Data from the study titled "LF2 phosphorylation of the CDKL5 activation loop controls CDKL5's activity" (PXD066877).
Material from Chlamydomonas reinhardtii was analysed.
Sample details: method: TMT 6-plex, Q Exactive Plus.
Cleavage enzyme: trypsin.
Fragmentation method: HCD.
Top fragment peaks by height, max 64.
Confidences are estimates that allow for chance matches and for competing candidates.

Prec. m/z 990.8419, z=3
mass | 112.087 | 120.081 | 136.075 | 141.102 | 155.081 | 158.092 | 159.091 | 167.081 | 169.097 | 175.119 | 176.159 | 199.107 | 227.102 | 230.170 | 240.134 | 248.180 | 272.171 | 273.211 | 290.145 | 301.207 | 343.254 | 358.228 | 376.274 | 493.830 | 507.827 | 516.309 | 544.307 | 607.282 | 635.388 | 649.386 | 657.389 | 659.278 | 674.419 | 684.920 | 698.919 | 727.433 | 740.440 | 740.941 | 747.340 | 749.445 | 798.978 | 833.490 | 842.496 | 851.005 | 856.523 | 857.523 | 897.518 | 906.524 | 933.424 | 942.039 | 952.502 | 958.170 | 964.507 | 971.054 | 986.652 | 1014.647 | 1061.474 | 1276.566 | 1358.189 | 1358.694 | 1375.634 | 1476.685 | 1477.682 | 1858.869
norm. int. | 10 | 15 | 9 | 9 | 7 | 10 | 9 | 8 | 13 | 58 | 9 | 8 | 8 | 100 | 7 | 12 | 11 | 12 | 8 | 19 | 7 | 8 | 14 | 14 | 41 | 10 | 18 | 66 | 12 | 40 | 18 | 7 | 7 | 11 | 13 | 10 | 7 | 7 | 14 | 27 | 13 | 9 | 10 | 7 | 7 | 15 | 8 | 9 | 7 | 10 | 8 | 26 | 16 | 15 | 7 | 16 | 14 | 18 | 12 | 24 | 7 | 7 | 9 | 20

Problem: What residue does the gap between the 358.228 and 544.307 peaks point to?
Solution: The spacing of 186.079 matches tryptophan (W), whose residue mass is 186.079.

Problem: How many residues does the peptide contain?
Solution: Length: 23 residues.

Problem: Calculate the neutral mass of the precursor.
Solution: Neutral mass = 3 × (m/z − 1.00728) = 2969.504 Da.

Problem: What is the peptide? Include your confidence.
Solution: (+229.16)-AGWLK(+229.16)PGEVTVSQAGWAS(+79.97)PGYDR (probable, 90%)

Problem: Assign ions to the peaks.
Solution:
230.170 → intact tag
607.282 → y5
175.119 → y1
507.827 → b5 2+
649.386 → b8 2+
749.445 → b10 2+
958.170 → precursor-H3PO4 3+
1858.869 → y18-H3PO4
301.207 → b1
544.307 → b3
657.389 → b4
1276.566 → y12-H3PO4
1014.647 → b5
1061.474 → y10-H3PO4
747.340 → y7-H3PO4
798.978 → b11 2+
698.919 → b9 2+
273.211 → a1
516.309 → a3
842.496 → b12 2+
112.087 → imm. R-NH3
158.092 → y1-NH3
942.039 → b14 2+
136.075 → imm. Y
833.490 → b12-H2O 2+
906.524 → b13 2+
159.091 → imm. W
1477.682 → y14-H3PO4 iso1
358.228 → b2
290.145 → y2
897.518 → b13-H2O 2+
740.941 → b10-H2O 2+ iso1
1375.634 → y13-H3PO4
933.424 → y8-H3PO4
740.440 → b10-H2O 2+
986.652 → a5
1476.685 → y14-H3PO4
155.081 → internal-PG

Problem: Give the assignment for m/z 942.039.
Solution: m/z 942.039 is assigned as b14 2+, that is, the first 14 residues (AGWLKPGEVTVSQA), charge 2+.

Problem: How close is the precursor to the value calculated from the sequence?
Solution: Calculation gives m/z 990.8354, hence an error of +6.6 ppm.